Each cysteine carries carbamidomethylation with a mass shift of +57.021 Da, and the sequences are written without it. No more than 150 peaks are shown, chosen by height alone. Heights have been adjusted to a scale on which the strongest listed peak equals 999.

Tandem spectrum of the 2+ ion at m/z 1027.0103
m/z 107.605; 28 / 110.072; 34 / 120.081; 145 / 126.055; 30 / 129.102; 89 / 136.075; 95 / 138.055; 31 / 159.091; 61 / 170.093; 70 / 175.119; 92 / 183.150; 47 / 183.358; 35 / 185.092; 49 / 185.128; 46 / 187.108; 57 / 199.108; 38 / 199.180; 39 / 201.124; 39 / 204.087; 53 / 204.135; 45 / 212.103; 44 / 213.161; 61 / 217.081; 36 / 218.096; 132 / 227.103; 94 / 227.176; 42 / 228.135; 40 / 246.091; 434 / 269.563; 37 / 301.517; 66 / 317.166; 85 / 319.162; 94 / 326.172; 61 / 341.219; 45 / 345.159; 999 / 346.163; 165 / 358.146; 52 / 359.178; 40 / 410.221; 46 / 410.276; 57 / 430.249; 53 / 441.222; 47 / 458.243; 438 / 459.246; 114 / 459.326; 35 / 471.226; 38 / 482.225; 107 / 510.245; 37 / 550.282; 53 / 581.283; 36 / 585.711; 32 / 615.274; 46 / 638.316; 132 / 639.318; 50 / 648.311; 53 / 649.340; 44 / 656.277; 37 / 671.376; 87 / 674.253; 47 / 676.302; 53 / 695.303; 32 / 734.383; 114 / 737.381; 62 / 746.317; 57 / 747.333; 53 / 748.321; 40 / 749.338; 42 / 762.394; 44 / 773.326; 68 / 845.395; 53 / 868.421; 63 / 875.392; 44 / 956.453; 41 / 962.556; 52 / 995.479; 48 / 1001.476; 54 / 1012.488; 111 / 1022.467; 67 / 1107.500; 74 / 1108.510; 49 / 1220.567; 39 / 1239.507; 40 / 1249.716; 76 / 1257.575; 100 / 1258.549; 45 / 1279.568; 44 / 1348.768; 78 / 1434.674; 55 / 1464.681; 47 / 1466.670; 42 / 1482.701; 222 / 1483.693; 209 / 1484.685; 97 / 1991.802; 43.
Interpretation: NMVIIPEMIGSMVGVYN(+0.98)GK [firm, 98%]
Mods: deamidation on N17; Precursor error: -1.6 ppm; Share of listed intensity explained: 55%; Backbone bonds with an ion: 10 of 18; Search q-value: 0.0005; From protein: 40S ribosomal protein S15 (DPMN_107047, A0A9D4QKN1); Protein positions: 82-100; Measured neutral mass: 2052.006 Da
Peak identities: y1-H2O (129.10) | immonium Y (136.08) | y2-NH3 (187.11) | int(PE-CO) (199.11) | int(II-CO) (199.18) | y2 (204.14) | int(VI) (213.16) | a2 (218.10) | int(PE) (227.10) | int(II) (227.18) | b2 (246.09) | a3 (317.17) | y3 (319.16) | b3 (345.16) | b3 13C (346.16) | int(PEM) (358.15) | a4 (430.25) | b4-NH3 (441.22) | b4 (458.24) | b4 13C (459.25) | int(IPEM) (471.23) | y4 (482.23) | y6 (638.32) | y6 13C (639.32) | y7 (737.38) | y8 (868.42) | y14-H2O (1464.68) | y14 (1482.70) | y14 13C (1483.69) | y14 13C2 (1484.69)

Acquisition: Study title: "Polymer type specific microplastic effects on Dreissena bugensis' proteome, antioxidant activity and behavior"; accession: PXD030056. organism=Dreissena rostriformis bugensis. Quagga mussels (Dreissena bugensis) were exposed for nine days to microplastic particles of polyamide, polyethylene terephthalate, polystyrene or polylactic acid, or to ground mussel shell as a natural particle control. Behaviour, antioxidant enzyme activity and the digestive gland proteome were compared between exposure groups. The sample: material: digestive gland. The proteins had been digested by trypsin. Spectra from Q Exactive HF-X.